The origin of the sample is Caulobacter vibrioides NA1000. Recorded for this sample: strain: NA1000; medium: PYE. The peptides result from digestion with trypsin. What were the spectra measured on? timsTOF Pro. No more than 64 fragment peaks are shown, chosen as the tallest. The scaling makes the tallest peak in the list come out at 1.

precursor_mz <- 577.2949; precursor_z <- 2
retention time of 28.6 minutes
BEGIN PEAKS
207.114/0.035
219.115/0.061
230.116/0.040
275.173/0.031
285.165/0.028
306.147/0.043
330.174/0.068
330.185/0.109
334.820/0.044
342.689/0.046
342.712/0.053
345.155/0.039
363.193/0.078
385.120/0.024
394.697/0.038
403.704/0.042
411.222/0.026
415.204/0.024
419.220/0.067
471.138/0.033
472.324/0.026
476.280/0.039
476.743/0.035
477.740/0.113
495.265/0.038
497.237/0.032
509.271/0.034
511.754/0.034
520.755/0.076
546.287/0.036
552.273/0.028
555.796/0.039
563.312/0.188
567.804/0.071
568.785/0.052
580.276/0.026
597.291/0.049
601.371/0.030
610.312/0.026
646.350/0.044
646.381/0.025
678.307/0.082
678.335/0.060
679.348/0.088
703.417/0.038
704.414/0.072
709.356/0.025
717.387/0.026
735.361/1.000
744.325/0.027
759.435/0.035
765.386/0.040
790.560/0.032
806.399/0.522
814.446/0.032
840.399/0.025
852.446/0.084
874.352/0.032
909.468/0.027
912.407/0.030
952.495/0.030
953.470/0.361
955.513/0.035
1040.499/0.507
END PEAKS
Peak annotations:
ion	m/z
y3	363.19
y4	476.28
y5	563.31
y6	678.34
y7	735.36
y8	806.40
y8 2+	403.70
y9	953.47
y10	1040.50
y10 2+	520.76
b7	678.31
y5-NH3	546.29
y8-H2O 2+	394.70
y10-H2O 2+	511.75
b3-H2O	330.19
precursor-NH3 2+	568.79
Sequences that fit:
* ISFAGN[+0.9840]SLTSR [near certain]
Theoretical neutral mass: 1152.5775 Da | Error: -2.0 ppm | Cleavages seen: 8 of 10 | Protein: DUF4136 domain-containing protein (CCNA_00124, A0A0H3C597) | Location: 52-62 | Organism: Caulobacter vibrioides | Measured neutral mass: 1152.575 Da | Residues whose order the peaks leave open: T9-R11